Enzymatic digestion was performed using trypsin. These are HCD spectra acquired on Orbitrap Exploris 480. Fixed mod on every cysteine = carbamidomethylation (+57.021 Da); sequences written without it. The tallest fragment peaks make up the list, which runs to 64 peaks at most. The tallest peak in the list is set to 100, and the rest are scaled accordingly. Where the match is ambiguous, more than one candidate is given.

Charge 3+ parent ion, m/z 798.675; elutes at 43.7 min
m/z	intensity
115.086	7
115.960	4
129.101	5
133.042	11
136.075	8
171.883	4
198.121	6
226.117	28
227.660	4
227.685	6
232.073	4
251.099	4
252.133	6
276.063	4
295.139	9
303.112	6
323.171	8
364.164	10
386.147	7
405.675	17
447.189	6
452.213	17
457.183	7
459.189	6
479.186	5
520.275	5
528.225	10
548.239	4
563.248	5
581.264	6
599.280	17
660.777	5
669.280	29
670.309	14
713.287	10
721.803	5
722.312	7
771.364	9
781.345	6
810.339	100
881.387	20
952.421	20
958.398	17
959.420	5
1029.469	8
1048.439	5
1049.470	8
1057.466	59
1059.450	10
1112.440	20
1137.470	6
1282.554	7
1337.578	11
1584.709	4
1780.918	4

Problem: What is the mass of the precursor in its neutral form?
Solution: Take the m/z, subtract 1.00728, multiply what remains by 3, and you get 2393.003 Da.

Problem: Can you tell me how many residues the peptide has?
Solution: 20 residues long.

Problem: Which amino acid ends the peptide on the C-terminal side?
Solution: Lysine (K).

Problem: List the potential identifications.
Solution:
#1 KLYDYCDVPQCAAPSFDCGK [high, 99%]

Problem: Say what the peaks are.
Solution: {"y1-H2O": 129.101, "C(cam) immonium": 133.042, "Y immonium": 136.075, "internal PQ-CO": 198.121, "internal PQ": 226.117, "internal CA": 232.073, "b4-NH3 2+": 252.133, "internal CD": 276.063, "internal CAA": 303.112, "y3": 364.164, "internal PQC": 386.147, "y7 2+": 405.675, "internal PSFD": 447.189, "internal PQCA": 457.183, "y4": 479.186, "b4": 520.275, "internal PQCAA": 528.225, "y12-NH3 2+": 660.777, "y12 2+": 669.280, "y6": 713.287, "b11 2+": 721.803, "y7": 810.339, "y8": 881.387, "y9": 952.421, "b7": 958.398, "a8": 1029.469, "b8": 1057.466, "y10": 1112.440, "b9-NH3": 1137.470, "b10": 1282.554, "y12": 1337.578, "b13": 1584.709}

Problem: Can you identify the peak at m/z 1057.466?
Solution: What appears at m/z 1057.466 is b8, namely the first 8 residues (KLYDYCDV), charge 1+.